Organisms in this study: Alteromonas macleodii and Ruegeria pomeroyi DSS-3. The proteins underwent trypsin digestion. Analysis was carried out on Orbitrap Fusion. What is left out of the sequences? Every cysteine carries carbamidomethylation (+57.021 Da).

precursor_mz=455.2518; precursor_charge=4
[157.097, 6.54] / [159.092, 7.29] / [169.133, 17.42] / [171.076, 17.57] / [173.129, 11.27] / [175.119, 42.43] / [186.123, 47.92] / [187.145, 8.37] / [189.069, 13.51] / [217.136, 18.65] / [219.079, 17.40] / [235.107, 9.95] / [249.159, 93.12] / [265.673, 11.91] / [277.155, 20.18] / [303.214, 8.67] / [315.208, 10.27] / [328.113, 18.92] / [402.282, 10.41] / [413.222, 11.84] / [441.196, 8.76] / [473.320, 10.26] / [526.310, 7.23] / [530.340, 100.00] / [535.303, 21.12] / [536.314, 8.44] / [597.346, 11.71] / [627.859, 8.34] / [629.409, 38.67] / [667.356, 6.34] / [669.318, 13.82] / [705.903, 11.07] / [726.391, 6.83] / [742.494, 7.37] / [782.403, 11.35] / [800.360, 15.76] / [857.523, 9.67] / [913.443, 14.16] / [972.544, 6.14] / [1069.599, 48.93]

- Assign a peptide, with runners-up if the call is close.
  * YLMGVGKPDDIVGAVKR [99%]

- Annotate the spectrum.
  157.097 is internal GV, 175.119 is y1, 186.123 is internal GK, 189.069 is internal MG, 249.159 is a2, 265.673 is y5^2, 277.155 is b2, 303.214 is y2, 315.208 is y6^2, 328.113 is internal PDD, 402.282 is y3, 441.196 is internal PDDI, 473.320 is y4, 530.340 is y5, 535.303 is y10^2, 627.859 is y12^2, 629.409 is y6, 705.903 is y14^2, 742.494 is y7, 857.523 is y8, 972.544 is y9, 1069.599 is y10

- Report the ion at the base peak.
  It is y5 at m/z 530.340: the last 5 residues (GAVKR), charge 1+.

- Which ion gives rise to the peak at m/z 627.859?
  m/z 627.859 = y12^2; the last 12 residues (GKPDDIVGAVKR), charge 2+.

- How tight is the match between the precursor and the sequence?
  theoretical_mz=455.2540; error=-4.9 ppm.